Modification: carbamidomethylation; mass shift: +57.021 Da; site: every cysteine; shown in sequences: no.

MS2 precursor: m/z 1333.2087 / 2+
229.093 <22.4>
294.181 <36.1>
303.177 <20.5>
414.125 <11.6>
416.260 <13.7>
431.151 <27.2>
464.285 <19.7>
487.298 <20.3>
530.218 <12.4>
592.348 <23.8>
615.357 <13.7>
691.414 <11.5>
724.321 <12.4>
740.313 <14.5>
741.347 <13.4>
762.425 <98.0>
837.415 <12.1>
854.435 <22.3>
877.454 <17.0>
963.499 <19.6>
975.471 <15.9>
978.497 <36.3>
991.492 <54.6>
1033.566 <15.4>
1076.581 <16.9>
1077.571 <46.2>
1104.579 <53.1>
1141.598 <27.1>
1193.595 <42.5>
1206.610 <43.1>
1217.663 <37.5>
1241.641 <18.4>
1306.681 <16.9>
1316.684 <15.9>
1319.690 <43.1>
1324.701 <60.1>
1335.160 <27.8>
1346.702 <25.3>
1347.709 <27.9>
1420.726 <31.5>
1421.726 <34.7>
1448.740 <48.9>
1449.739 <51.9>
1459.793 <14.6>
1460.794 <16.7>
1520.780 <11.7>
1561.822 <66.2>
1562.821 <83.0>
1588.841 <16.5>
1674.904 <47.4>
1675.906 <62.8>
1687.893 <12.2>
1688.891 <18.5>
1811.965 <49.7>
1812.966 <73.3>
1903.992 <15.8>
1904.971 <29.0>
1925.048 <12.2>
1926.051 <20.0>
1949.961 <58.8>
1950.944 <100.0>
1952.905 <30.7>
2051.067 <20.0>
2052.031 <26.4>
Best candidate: LAAENQNLHLLELEVTDFQAIQR
ID confidence: 90%
Elemental formula: C117H189N33O38
Calculated mass: 2664.3871 Da
Precursor error: +5.9 ppm
Matched intensity: 66%
Marked peaks: y2 (303.177), y3 (416.260), y4 (487.298), y5 (615.357), b7-NH3 (724.321), b7 (741.347), y6 (762.425), b8-NH3 (837.415), b8 (854.435), y7 (877.454), a9 (963.499), y8 (978.497), b9 (991.492), a10 (1076.581), y9 (1077.571), b10 (1104.579), y10 (1206.610), b11 (1217.663), y11 (1319.690), precursor-NH3++ (1324.701), b12 (1346.702), b12 isotope (1347.709), y12 (1448.740), y12 isotope (1449.739), b13 (1459.793), b13 isotope (1460.794), y13 (1561.822), y13 isotope (1562.821), b14 (1588.841), y14 (1674.904), y14 isotope (1675.906), b15 (1687.893), b15 isotope (1688.891), y15 (1811.965), y15 isotope (1812.966), b17 (1903.992), y16 (1925.048), y16 isotope (1926.051), b18 (2051.067)

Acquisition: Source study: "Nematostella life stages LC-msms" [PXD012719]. The sample under study is from Nematostella vectensis. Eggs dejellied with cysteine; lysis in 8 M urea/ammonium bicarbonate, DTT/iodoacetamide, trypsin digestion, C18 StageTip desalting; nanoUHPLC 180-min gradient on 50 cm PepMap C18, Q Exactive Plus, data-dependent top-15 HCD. The proteins were cleaved with trypsin. Fragmentation was carried out by HCD.